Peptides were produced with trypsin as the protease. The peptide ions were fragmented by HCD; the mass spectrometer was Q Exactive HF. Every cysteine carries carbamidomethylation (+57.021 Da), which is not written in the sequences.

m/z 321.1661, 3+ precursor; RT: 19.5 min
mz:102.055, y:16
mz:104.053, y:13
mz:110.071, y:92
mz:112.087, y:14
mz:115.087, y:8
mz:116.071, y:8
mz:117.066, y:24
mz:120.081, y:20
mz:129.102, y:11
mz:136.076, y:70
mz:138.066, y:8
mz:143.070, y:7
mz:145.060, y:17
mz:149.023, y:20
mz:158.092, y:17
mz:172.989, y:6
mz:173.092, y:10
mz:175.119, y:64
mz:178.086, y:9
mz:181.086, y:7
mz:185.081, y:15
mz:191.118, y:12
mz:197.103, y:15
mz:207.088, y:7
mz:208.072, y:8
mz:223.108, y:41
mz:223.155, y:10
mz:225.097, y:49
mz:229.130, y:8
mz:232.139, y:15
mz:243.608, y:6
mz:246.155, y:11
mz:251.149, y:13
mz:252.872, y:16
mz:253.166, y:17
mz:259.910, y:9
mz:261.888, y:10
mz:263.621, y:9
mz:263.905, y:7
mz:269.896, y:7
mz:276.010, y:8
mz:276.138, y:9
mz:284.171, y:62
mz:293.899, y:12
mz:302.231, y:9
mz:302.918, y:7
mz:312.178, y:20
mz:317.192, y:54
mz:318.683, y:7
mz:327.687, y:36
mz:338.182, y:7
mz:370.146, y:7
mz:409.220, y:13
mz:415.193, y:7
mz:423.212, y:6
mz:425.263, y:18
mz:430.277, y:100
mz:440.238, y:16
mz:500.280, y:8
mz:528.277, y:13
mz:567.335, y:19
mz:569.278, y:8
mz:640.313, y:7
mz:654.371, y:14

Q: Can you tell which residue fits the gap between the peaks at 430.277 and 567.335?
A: A residue mass of 137.059, that of histidine (H), matches the observed gap of 137.058.

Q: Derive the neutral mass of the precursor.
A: 960.476 Da, found by subtracting 1.00728 from the m/z and multiplying the difference by 3.

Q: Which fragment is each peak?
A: 110.07 = H immonium, 112.09 = R-NH3 immonium, 117.07 = a2, 136.08 = Y immonium, 145.06 = b2, 158.09 = y1-NH3, 175.12 = y1, 197.10 = int SH-CO, 207.09 = int SH-H2O, 223.16 = int HL-CO, 225.10 = int SH, 229.13 = y2-NH3, 246.16 = y2, 251.15 = int HL, 284.17 = y5 2+, 317.19 = y3, 318.68 = y6-H2O 2+, 327.69 = y6 2+, 338.18 = int SHL, 409.22 = y7 2+, 430.28 = y4, 567.34 = y5, 654.37 = y6

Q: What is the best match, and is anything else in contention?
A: GSYSHLAAR [0.99]